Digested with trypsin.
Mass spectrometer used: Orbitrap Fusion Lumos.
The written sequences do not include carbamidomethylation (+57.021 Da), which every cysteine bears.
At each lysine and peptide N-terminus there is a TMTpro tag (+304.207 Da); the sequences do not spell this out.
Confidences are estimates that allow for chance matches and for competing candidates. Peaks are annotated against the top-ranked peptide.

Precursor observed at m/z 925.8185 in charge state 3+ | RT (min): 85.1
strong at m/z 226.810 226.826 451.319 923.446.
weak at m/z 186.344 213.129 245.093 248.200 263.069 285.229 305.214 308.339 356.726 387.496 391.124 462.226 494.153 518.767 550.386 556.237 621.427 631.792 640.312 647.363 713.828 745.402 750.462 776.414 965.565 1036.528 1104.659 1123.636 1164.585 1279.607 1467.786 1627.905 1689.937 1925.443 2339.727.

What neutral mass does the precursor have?
Taking the proton mass 1.00728 off the m/z and then multiplying by 3 gives 2774.434 Da.

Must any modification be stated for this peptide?
Yes, the peptide is modified: oxidation on M6 and oxidation on M10.

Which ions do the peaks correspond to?
y1 451.319, y2 550.386, y3 621.427, y4 750.462, y6 965.565, y8 1123.636, b4 647.363, b5 776.414, b6 923.446, b7 1036.528, b8 1164.585, b9 1279.607, internal-QDM[+15.9949] 391.124, intact tag 305.214

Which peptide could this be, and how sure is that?
AGDVEM[+15.9949]LQDM[+15.9949]ILSATNEAVK
Confidence: 99%
Not ruled out: none